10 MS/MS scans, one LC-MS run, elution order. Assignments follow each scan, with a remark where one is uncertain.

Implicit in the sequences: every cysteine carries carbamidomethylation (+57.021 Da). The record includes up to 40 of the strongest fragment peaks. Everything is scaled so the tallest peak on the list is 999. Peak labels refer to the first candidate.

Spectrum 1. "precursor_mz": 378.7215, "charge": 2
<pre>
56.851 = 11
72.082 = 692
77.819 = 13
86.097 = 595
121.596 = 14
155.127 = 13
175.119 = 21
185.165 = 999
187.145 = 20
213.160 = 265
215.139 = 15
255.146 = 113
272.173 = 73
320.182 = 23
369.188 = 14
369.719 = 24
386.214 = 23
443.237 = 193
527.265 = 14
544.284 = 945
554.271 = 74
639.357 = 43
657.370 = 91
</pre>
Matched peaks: immonium V 72.08 | immonium L/I 86.10 | y_1 175.12 | a_2 185.17 | internal-LT-28 187.15 | b_2 213.16 | internal-LT 215.14 | y_2-17 255.15 | y_2 272.17 | y_6-18^2+ 320.18 | y_3-17 369.19 | p-18^2+ 369.72 | y_3 386.21 | y_4 443.24 | y_5 544.28 | y_6-18 639.36 | y_6 657.37
Top candidate: VLTGNPR (0.98)
Modified residues: none
Protein's organism: Homo sapiens
Order not shown by the fragments: none

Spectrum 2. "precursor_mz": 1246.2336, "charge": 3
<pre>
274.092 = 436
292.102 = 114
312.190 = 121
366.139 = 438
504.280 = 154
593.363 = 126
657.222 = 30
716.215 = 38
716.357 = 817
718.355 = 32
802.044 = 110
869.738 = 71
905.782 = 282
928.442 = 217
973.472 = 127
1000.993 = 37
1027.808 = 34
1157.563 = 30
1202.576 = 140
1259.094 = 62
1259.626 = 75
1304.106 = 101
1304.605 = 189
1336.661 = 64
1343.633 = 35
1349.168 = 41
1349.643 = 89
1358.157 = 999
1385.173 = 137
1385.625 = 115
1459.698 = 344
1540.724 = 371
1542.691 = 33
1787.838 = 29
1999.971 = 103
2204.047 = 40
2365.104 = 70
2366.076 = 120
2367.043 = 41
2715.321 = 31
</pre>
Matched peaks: -
Top candidate: no reliable match

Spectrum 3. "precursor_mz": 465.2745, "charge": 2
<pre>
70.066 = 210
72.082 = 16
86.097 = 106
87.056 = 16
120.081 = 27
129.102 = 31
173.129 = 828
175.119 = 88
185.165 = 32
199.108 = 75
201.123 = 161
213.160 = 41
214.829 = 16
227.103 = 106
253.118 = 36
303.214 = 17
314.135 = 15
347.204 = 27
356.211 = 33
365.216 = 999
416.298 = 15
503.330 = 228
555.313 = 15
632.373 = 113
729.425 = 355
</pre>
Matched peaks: -
Top candidate: no reliable match

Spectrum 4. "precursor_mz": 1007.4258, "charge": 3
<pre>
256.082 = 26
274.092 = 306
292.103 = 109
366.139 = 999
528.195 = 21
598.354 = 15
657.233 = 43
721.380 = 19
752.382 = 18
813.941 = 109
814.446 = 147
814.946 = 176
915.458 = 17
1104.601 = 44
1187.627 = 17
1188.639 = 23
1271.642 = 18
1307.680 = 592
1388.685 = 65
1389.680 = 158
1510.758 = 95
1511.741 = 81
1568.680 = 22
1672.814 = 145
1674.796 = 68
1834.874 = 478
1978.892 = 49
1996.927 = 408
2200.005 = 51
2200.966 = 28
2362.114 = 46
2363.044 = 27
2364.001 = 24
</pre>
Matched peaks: -
Top candidate: no peptide assigned

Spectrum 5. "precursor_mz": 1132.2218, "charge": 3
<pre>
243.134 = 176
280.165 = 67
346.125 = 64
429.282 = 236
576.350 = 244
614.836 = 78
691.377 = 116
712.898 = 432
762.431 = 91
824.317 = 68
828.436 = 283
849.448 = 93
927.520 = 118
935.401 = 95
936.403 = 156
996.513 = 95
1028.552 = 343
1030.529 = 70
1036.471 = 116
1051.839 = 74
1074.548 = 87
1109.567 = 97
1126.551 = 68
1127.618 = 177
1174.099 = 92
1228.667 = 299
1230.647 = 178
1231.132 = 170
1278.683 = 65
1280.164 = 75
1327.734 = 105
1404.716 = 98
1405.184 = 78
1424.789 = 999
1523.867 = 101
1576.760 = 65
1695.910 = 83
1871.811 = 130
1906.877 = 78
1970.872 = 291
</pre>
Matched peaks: b_2 243.13 | y_5-17^2+ 280.17 | internal-ESE 346.13 | y_4 429.28 | y_5 576.35 | y_11^2+ 614.84 | y_6 691.38 | y_13^2+ 712.90 | y_14^2+ 762.43 | y_7 828.44 | b_8 935.40 | b_17^2+ 936.40 | y_19-18^2+ 996.51 | y_9 1028.55 | y_21^2+ 1109.57 | p-17^3+ 1126.55 | y_10 1127.62 | y_22^2+ 1174.10 | y_11 1228.67 | y_24^2+ 1280.16 | y_12 1327.73 | y_13 1424.79 | y_14 1523.87 | y_29^2+ 1576.76 | y_16 1695.91 | b_17 1871.81 | b_18-64 1906.88 | b_18 1970.87
Top candidate: LESEETM(ox)VLEAHDAQGDVPVTVTVHDFPGKK (0.99)
Modified residues: oxidation on M7
Protein's organism: Homo sapiens
Order not shown by the fragments: L1-E2, S3-M7, A11-Q15, G16-D17, T23-V24, P28-K31

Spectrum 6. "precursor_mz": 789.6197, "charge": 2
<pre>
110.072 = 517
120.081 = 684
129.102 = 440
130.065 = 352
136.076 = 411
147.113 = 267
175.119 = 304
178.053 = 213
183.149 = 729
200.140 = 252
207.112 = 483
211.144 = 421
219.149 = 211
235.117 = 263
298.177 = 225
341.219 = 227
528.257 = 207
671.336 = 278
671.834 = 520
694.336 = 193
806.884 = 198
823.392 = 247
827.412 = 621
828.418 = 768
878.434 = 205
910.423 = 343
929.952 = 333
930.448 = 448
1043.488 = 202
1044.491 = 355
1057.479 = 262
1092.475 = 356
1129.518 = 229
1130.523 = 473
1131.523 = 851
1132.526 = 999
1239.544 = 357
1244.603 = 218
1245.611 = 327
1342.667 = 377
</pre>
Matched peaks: -
Top candidate: unidentified

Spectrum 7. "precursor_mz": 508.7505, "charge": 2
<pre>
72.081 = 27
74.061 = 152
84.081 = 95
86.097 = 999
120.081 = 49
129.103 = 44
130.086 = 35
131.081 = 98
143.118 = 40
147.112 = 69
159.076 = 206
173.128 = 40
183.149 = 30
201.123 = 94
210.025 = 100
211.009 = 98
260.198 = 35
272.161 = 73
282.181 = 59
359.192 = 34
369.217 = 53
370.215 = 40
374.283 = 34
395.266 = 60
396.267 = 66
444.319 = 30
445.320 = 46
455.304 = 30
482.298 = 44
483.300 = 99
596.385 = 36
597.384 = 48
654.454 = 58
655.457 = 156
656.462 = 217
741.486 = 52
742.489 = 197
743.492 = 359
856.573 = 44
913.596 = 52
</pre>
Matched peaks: -
Top candidate: unassigned

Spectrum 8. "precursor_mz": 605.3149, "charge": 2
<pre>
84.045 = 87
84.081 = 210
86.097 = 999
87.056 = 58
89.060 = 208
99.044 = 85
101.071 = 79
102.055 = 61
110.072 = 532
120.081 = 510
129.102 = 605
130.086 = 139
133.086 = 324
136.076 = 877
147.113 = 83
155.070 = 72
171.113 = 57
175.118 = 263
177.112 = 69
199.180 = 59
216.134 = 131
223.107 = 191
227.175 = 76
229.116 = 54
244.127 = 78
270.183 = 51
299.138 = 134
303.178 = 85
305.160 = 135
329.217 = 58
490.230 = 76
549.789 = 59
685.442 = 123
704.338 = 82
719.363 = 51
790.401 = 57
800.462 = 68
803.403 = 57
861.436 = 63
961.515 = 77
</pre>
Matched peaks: -
Top candidate: unidentified

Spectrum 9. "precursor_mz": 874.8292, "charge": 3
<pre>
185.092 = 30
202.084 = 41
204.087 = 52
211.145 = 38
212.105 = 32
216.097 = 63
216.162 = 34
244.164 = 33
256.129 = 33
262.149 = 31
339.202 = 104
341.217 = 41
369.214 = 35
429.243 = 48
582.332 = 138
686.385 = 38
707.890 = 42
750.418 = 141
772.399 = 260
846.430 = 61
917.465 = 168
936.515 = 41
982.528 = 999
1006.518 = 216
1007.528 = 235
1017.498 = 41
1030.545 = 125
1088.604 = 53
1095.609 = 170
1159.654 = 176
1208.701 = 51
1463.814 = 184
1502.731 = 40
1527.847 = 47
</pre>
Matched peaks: internal-PS 185.09 | internal-PI 211.15 | internal-QS 216.10 | internal-APS 256.13 | internal-PIQ 339.20 | internal-PSAI 369.21 | b_6 582.33 | b_15^2+ 707.89 | b_8 750.42 | y_7 772.40 | y_9 982.53 | b_11 1088.60 | y_10 1095.61 | b_12 1159.65 | y_11 1208.70 | y_14 1463.81 | b_16 1527.85
Top candidate: SRAPAVPAPIQAPSAILPLPGQSVER (0.90)
Modified residues: none
Protein's organism: Homo sapiens
Order not shown by the fragments: S1-V6, P7-A8, P9-Q11, P13-A15, P18-L19, P20-R26

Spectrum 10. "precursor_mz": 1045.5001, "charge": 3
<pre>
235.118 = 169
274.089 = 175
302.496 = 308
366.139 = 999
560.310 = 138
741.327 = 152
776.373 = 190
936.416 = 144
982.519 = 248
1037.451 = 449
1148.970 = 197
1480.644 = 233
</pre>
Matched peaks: -
Top candidate: no reliable match

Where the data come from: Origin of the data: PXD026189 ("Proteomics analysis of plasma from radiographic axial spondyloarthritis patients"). Sample origin: Homo sapiens. Conditions of this sample: material: depleted plasma; treatment: adalimumab; clinical group: axial spondyloarthritis, non-responder. Peptides were produced with trypsin as the protease. Mass spectrometer: Q Exactive HF.